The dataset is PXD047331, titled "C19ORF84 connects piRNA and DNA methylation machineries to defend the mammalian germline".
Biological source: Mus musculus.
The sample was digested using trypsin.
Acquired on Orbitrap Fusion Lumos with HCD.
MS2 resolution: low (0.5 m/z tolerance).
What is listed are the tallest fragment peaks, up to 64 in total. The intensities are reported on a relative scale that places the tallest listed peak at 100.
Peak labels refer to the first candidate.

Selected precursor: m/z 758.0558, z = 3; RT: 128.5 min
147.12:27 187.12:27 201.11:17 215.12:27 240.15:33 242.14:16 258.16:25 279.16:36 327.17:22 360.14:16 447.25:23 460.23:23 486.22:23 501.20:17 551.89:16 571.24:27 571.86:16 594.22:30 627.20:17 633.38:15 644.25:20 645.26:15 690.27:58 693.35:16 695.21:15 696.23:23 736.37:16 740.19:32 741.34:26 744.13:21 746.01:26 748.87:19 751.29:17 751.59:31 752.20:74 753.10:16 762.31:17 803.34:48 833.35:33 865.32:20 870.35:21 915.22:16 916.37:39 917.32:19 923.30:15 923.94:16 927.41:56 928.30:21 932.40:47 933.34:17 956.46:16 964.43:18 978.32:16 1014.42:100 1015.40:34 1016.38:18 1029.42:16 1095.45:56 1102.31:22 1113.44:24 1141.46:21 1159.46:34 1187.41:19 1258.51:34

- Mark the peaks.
  y1	147.12
y3	360.14
y4	447.25
y5	594.22
y7	870.35
y8	927.41
y9	1014.42
y10	1113.44
y17^2+	865.32
y20^2+	1029.42
b2	215.12
b7	762.31
b8	833.35
b12	1159.46
b13	1258.51
y10-H2O	1095.45
y12-H2O^2+	627.20
b12-H2O	1141.46
b12-H2O^2+	571.24
a2	187.12
precursor-H2O^3+	752.20
y8 isotope	928.30
y9 isotope	1015.40

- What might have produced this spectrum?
  1. LTESLAM(+15.99)APASAVSGLYFSNVK - secure

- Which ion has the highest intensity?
  At m/z 1014.42 the ion is y9, which denotes the last 9 residues (SGLYFSNVK), charge 1+.

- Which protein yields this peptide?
  Methionine synthase (Mtr, A6H5Y3), residues 1191 to 1212.